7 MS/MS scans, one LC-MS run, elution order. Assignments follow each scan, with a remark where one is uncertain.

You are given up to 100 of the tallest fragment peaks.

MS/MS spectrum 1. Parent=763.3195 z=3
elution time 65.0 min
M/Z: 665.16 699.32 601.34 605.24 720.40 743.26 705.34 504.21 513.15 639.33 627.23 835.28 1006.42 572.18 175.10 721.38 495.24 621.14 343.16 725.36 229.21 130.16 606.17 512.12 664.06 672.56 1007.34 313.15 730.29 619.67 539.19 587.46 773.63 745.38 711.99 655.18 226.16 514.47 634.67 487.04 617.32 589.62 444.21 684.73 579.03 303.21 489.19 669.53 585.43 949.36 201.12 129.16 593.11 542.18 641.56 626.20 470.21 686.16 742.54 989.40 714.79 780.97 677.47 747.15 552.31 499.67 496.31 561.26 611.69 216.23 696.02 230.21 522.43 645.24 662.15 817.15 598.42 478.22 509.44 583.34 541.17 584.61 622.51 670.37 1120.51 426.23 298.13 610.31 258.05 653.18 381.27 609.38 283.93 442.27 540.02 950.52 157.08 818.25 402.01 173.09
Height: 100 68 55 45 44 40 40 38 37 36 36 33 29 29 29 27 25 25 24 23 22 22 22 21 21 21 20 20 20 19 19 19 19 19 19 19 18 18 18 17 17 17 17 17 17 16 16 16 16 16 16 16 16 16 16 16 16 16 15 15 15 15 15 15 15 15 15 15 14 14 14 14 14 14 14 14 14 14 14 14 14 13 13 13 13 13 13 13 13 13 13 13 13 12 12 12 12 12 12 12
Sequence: LDNTSIANS[+79.9663]NGNGNDDTSNQR selected as M+1
Reliability: 0.45
Could also be: LDNTS[+79.9663]IANSNGNGNDDTSNQR selected as M+1 (prob. 0.45); LDNT[+79.9663]SIANSNGNGNDDTSNQR selected as M+1 (prob. 0.05)
The fragments leave the site open.
Peak annotations, taking the likeliest candidate:
175.10  y1
303.21  y2
504.21  y4
605.24  y5
720.40  y6
835.28  y7
949.36  y8
1006.42  y9
1120.51  y10
343.16  b3
444.21  b4
157.08  y1-H2O
989.40  y9-NH3
426.23  b4-H2O
513.15  b5-H2O
201.12  a2
606.17  y5 isotope
721.38  y6 isotope
950.52  y8 isotope
1007.34  y9 isotope

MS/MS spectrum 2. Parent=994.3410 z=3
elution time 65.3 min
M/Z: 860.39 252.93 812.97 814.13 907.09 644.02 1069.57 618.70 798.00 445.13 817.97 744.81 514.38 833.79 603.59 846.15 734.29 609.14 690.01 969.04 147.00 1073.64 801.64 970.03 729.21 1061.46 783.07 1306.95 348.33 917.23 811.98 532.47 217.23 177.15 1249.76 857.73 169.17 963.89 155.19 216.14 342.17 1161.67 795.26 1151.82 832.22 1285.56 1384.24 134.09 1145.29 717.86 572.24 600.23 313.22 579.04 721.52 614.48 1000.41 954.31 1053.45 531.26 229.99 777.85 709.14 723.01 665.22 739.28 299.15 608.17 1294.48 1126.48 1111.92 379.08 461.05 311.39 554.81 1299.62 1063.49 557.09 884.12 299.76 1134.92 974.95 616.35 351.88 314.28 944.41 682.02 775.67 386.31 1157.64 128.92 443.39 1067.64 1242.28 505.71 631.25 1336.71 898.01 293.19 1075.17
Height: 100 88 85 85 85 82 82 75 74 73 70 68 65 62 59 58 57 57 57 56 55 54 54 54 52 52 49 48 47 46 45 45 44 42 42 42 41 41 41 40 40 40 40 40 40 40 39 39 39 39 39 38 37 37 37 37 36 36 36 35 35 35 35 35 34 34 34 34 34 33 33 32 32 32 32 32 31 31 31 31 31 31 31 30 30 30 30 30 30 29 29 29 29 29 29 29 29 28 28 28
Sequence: S[+79.9663]QADDEEGDGDRESDSDDDSY[+79.9663]SPSNK selected as M+1
Reliability: 0.20
Could also be: S[+79.9663]QADDEEGDGDRESDSDDDS[+79.9663]YSPSNK selected as M+1 (prob. 0.10); S[+79.9663]QADDEEGDGDRESDSDDDSYS[+79.9663]PSNK selected as M+1 (prob. 0.05)
The fragments leave the site open.
Peak annotations, taking the likeliest candidate:
147.00  y1
348.33  y3
445.13  y4
532.47  y5
1294.48  y11
1063.49  y19 2+
128.92  y1-H2O

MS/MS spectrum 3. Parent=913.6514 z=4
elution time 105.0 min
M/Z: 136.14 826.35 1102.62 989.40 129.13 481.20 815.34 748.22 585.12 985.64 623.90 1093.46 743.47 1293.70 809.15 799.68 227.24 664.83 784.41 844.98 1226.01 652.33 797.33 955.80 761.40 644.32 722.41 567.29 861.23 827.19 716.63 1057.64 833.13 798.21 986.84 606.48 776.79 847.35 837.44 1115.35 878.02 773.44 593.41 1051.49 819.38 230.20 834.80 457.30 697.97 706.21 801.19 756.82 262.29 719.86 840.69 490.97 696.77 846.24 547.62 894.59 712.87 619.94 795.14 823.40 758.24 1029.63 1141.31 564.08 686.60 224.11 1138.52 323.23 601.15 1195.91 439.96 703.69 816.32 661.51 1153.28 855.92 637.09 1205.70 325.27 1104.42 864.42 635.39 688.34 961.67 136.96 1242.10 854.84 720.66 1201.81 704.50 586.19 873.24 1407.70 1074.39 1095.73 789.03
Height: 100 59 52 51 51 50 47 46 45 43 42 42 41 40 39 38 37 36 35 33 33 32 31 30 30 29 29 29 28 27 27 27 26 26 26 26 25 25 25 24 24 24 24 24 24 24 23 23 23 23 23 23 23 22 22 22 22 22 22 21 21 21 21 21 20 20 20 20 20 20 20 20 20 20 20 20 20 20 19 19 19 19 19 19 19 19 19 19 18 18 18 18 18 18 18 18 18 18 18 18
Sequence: KLPEDDQYLY[+79.9663]SDDT[+79.9663]NSSIIAEEELHHSVDK selected as M+1
Reliability: 0.15
Could also be: KLPEDDQYLYSDDTNS[+79.9663]S[+79.9663]IIAEEELHHSVDK selected as M+1 (prob. 0.15); KLPEDDQYLY[+79.9663]S[+79.9663]DDTNSSIIAEEELHHSVDK selected as M+1 (prob. 0.10); KLPEDDQYLYS[+79.9663]DDT[+79.9663]NSSIIAEEELHHSVDK selected as M+1 (prob. 0.10)
The fragments leave the site open.
Peak annotations, taking the likeliest candidate:
262.29  y2
585.12  y5
722.41  y6
1093.46  y9
1293.70  y11
847.35  y15 2+
826.35  b7
989.40  b8
1102.62  b9
129.13  y1-H2O
567.29  y5-H2O
1226.01  y21-H3PO4 2+
224.11  b2-H2O
136.14  Imm-Y
586.19  y5 isotope
827.19  b7 isotope

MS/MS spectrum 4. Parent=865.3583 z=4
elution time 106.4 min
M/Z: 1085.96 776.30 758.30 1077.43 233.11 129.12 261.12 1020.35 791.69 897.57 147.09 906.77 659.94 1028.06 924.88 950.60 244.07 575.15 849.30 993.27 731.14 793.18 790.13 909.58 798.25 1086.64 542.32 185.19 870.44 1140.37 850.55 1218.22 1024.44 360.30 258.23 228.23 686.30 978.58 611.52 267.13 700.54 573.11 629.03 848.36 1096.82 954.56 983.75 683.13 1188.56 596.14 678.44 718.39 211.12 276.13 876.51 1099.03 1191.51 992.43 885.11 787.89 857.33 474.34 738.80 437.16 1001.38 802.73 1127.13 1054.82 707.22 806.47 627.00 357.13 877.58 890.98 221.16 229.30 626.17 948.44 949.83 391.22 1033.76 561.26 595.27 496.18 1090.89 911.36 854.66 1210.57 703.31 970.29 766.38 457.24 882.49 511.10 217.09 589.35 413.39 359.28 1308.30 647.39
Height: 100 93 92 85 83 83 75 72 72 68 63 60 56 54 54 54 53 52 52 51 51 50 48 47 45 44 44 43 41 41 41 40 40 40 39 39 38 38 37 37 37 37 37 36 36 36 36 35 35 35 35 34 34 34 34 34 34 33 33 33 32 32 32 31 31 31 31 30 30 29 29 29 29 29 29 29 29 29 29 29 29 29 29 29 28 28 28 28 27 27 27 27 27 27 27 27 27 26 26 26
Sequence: LFVQDDDDELDS[+79.9663]SSDDFQDAKDTSFEHEK selected as M+1
Reliability: 0.65
Could also be: LFVQDDDDELDSS[+79.9663]SDDFQDAKDTSFEHEK selected as M+1 (prob. 0.30)
The fragments leave the site open.
Peak annotations, taking the likeliest candidate:
147.09  y1
276.13  y2
413.39  y3
542.32  y4
776.30  y6
992.43  y8
1191.51  y10
849.30  y14 2+
906.77  y15 2+
949.83  y16 2+
993.27  y17 2+
261.12  b2
360.30  b3
948.44  b8
129.12  y1-H2O
233.11  a2
718.39  b6 or y18 3+
1033.76  y26 3+ or y27-H3PO4 3+

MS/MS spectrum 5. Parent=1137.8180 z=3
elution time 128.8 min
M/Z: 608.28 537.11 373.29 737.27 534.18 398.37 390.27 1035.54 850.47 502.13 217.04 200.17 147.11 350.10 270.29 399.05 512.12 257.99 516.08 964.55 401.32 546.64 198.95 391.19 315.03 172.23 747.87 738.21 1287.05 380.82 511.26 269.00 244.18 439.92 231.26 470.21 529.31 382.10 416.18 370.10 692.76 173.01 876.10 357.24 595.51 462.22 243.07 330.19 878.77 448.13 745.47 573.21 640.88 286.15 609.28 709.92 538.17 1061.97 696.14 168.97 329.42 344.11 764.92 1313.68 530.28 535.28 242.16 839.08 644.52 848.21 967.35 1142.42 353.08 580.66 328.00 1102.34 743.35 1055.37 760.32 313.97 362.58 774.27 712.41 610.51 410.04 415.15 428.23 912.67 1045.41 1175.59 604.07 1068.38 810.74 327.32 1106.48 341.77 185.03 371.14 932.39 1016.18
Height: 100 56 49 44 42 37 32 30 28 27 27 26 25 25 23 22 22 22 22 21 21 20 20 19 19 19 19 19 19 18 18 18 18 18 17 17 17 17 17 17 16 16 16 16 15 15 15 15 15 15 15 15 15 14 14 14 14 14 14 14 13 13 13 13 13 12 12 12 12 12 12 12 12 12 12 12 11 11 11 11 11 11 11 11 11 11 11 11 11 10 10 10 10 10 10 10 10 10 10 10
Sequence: QASELPSSFDVNEGDGSES[+79.9663]EETANIEAFNEK selected as M+1
Reliability: 0.25
Could also be: QASELPSS[+79.9663]FDVNEGDGSESEETANIEAFNEK selected as M+1 (prob. 0.25); QASELPSSFDVNEGDGS[+79.9663]ESEETANIEAFNEK selected as M+1 (prob. 0.20); QASELPS[+79.9663]SFDVNEGDGSESEETANIEAFNEK selected as M+1 (prob. 0.10)
The fragments leave the site open.
Peak annotations, taking the likeliest candidate:
147.11  y1
390.27  y3
537.11  y4
608.28  y5
737.27  y6
850.47  y7
964.55  y8
1035.54  y9
1068.38  y19 2+
200.17  b2
416.18  b4
529.31  b5
511.26  b5-H2O
538.17  y4 isotope
738.21  y6 isotope

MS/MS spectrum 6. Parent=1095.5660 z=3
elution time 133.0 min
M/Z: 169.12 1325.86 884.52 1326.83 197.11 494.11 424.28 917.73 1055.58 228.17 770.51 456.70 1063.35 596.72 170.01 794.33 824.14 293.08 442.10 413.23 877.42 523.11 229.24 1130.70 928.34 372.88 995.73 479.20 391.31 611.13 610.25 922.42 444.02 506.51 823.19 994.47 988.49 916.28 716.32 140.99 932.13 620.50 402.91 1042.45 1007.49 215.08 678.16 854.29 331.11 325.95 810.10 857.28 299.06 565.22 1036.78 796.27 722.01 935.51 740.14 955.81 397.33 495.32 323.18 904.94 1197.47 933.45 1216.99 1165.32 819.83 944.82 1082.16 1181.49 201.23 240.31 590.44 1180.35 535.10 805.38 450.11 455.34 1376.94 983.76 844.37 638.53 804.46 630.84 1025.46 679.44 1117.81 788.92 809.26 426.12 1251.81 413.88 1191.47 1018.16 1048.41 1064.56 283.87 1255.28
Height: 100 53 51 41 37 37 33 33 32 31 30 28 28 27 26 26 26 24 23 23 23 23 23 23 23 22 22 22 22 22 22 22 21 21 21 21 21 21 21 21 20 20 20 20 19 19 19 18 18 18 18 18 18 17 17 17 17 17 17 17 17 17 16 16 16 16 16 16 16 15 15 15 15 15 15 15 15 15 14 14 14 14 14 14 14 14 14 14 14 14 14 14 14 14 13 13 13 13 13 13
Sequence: DLEPVKTGGTTVPAAPVSS[+79.9663]APVSSAPAPLDPFK selected as M+1
Reliability: 0.15
Could also be: DLEPVKTGGTT[+79.9663]VPAAPVSSAPVSSAPAPLDPFK selected as M+1 (prob. 0.15); DLEPVKTGGTTVPAAPVS[+79.9663]SAPVSSAPAPLDPFK selected as M+1 (prob. 0.15); DLEPVKT[+79.9663]GGTTVPAAPVSSAPVSSAPAPLDPFK selected as M+1 (prob. 0.10)
The fragments leave the site open.
Peak annotations, taking the likeliest candidate:
391.31  y3
506.51  y4
716.32  y6
884.52  y8
955.81  y9
1042.45  y10
1325.86  y13
455.34  b4
228.17  b4 2+
944.82  b19 2+
1165.32  b24 2+
770.51  y7-NH3
201.23  a2
1326.83  y13 isotope

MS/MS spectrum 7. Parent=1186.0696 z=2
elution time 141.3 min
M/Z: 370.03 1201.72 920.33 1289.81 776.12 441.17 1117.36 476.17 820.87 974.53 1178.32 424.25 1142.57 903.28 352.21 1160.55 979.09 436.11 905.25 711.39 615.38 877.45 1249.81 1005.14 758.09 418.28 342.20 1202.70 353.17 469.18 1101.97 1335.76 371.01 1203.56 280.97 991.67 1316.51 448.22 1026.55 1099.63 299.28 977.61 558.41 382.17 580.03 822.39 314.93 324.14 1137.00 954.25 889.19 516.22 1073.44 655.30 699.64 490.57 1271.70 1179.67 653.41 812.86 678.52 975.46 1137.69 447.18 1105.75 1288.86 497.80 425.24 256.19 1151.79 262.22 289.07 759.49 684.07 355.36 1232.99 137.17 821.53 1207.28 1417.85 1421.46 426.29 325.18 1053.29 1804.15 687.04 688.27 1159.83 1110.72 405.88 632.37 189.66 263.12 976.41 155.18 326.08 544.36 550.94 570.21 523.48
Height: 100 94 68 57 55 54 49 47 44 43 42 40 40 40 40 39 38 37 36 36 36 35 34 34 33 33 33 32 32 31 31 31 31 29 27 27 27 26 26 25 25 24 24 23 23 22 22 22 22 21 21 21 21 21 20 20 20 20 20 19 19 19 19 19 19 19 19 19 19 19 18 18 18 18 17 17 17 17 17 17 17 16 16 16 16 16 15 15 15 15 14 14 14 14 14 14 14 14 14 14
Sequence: SPNAVYS[+79.9663]PGESPLNTVQLFNR selected as M+1
Reliability: 0.95
Could also be: none found
Modifications: phosphorylation on S7
Peak annotations:
289.07  y2
436.11  y3
776.12  y6
877.45  y7
1201.72  y10
1417.85  y12
299.28  b3
370.03  b4
469.18  b5
632.37  b6
820.87  y15-H3PO4 2+
280.97  b3-H2O
352.21  b4-H2O
441.17  a5
371.01  b4 isotope
1202.70  y10 isotope

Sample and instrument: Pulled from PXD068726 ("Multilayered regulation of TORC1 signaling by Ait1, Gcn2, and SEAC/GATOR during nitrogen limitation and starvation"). Biological source: Saccharomyces cerevisiae. The proteins had been digested by trypsin. Measured on Orbitrap Fusion Lumos. Expect fragment mass errors of up to 0.5 m/z.